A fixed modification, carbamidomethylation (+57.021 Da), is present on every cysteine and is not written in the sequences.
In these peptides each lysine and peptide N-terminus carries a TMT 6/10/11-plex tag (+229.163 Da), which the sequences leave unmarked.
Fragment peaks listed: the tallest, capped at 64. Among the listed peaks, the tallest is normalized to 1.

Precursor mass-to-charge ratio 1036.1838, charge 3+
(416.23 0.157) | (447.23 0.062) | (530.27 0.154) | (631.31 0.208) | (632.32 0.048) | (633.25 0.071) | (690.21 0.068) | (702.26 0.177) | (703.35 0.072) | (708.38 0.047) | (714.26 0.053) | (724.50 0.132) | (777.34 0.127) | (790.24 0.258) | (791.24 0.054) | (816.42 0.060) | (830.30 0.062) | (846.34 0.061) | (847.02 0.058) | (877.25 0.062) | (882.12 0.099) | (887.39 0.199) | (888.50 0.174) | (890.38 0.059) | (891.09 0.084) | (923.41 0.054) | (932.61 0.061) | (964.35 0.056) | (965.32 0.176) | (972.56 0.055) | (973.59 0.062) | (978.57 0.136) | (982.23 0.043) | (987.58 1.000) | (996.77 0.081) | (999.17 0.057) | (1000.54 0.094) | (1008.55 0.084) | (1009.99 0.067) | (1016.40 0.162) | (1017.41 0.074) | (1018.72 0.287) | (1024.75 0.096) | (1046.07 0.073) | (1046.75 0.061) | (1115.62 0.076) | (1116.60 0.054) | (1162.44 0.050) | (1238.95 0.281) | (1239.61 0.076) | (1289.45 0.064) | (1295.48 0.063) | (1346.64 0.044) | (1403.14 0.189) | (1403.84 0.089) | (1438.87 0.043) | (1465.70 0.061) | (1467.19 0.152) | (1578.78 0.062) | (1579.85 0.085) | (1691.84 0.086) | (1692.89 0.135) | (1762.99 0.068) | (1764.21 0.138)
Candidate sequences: {"MCP(ox)GVSGEDSSLLLATQVEGQATNLQR": 0.70, "M(ox)CPGVSGEDSSLLLATQVEGQATNLQR": 0.30}
These differ only in where the modification sits.
From protein: Junction plakoglobin (JUP, P14923) | Neutral mass: 3105.530 Da
Peak assignments, assuming the first: 416.23 y3 | 530.27 y4 | 631.31 y5 | 702.26 y6 | 830.30 y7 | 887.39 y8 | 1016.40 y9 | 708.38 y13^2+ | 965.32 y18^2+ | 790.24 b5 | 877.25 b6 | 1465.70 b12 | 1578.78 b13 | 1691.84 b14 | 846.34 b14^2+ | 882.12 b15^2+ | 932.61 b16^2+ | 996.77 b17^2+ | 1046.07 b18^2+ | 1238.95 b22^2+ | 1403.14 b25^2+ | 1467.19 b26^2+ | 923.41 b16-H2O^2+ | 987.58 b17-H2O^2+ | 632.32 y5 iso1 | 703.35 y6 iso1 | 791.24 b5 iso1 | 1017.41 y9 iso1

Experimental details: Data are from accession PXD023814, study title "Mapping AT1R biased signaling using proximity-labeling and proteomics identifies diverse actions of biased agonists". Species: Homo sapiens. Sample conditions: material: cells (streptavidin-enriched proximity-labeled proteins); genotype: doxycycline-inducible AT1R-APEX overexpression; extract: biotin-streptavidin enrichment; method: TMT multiplexed labeling, Orbitrap. Protein digestion was performed with trypsin. MS2 fragmentation method: CID. The fragment scans are low resolution (about ±0.5 m/z).